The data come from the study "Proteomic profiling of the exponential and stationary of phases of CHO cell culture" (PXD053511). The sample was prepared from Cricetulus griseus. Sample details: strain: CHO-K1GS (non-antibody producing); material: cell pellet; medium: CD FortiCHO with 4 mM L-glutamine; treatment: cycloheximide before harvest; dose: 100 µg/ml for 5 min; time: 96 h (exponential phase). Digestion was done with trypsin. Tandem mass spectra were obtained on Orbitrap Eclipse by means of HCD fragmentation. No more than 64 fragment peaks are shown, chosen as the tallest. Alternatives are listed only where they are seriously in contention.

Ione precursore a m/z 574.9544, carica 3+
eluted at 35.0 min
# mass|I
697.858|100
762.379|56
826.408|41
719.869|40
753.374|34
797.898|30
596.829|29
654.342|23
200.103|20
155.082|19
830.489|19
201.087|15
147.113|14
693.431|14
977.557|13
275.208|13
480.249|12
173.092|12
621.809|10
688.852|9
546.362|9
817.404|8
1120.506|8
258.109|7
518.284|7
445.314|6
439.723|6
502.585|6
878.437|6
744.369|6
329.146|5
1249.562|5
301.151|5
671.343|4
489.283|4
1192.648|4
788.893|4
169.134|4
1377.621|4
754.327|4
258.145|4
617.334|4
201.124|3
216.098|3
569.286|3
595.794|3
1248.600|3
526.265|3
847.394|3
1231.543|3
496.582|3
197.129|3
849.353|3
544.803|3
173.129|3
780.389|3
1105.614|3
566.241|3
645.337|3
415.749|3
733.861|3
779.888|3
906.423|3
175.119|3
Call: AGAESDSQFHFTGIKK (high)
Modifications: none
Matched intensity: 72%
Bond coverage: 14 of 15
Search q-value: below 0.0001
Protein's organism: Cricetulus griseus
Residues the ladder does not order: G13-I14
Assigned peaks:
| m/z | ion |
|---|---|
| 697.858 | y12++ |
| 762.379 | y13++ |
| 826.408 | y15++ |
| 753.374 | y13-H2O++ |
| 797.898 | y14++ |
| 596.829 | y10++ |
| 654.342 | y11++ |
| 200.103 | b3 |
| 830.489 | y7 |
| 201.087 | internal AE |
| 147.113 | y1 |
| 693.431 | y6 |
| 977.557 | y8 |
| 275.208 | y2 |
| 173.092 | internal AE-CO |
| 688.852 | y12-H2O++ |
| 546.362 | y5 |
| 817.404 | y15-H2O++ |
| 258.109 | internal GAE |
| 445.314 | y4 |
| 329.146 | b4 |
| 301.151 | a4 |
| 489.283 | y8++ |
| 1192.648 | y10 |
| 788.893 | y14-H2O++ |
| 216.098 | internal SQ |
| 544.803 | y9-NH3++ |
| 1105.614 | y9 |
| 645.337 | y11-H2O++ |
| 415.749 | y7++ |